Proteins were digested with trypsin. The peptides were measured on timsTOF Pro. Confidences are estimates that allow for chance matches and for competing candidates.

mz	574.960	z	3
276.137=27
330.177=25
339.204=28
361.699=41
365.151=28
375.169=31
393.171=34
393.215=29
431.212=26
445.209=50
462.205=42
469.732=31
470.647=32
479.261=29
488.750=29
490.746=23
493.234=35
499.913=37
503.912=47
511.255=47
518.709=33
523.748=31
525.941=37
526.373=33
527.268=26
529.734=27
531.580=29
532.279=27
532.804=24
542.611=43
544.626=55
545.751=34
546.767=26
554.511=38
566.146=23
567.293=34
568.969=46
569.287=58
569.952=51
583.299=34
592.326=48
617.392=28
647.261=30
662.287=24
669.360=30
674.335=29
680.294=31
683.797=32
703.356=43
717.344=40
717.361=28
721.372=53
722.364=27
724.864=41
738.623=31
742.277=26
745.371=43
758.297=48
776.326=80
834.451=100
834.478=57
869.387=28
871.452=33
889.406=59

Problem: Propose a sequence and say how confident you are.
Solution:
  M[Oxidation]KGEAENILETEKSK, probability 0.99

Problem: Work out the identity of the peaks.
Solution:
b2 276.137
b8^2+ 445.209
b4 462.205
b9-17^2+ 493.234
parent-17^3+ 569.287
y5 592.326
b6 662.287
y6-18 703.356
y6 721.372
b13^2+ 745.371
b7 776.326
y7 834.451
b8 889.406